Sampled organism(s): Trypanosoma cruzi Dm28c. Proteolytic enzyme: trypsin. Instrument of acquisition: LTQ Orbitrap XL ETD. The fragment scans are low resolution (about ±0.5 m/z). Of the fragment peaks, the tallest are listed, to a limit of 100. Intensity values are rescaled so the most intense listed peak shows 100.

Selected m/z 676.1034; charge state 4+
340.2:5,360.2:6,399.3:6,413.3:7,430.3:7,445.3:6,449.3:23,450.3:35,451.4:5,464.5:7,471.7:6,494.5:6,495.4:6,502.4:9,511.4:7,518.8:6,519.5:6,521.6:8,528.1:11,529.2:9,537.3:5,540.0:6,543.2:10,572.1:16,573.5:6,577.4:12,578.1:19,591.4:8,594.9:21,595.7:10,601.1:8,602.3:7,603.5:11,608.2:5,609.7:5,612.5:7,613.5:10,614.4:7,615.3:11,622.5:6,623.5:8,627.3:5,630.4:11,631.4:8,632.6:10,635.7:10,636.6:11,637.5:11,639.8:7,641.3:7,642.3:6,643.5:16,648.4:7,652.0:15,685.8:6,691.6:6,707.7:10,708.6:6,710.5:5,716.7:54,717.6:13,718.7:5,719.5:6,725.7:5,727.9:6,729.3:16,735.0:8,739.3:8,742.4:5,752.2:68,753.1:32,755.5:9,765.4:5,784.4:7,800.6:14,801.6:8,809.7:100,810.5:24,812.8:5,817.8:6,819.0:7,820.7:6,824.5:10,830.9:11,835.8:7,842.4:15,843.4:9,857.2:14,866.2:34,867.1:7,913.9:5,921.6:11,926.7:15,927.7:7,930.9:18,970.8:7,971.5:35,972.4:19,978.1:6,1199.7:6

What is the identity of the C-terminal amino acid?
Lysine [K].

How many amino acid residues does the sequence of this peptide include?
It contains 26 residues.

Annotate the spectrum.
926.7 = y9+, 594.9 = y11++, 652.0 = y12++, 716.7 = y13++, 752.2 = y14++, 809.7 = y15++, 866.2 = y16++, 930.9 = y17++, 399.3 = b4+, 528.1 = b5+, 729.3 = b8+, 842.4 = b9+, 971.5 = b10+, 1199.7 = b12+, 635.7 = b13++, 830.9 = b16++, 843.4 = b9+ isotope, 927.7 = y9+ isotope

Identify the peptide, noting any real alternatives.
LVGEEGSGLELDAENFDPAILGTVKK, probability 0.99

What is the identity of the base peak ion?
m/z 809.7 is due to y15++, that is, the last 15 residues (DAENFDPAILGTVKK), charge 2+.

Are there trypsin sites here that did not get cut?
1 missed: after K25.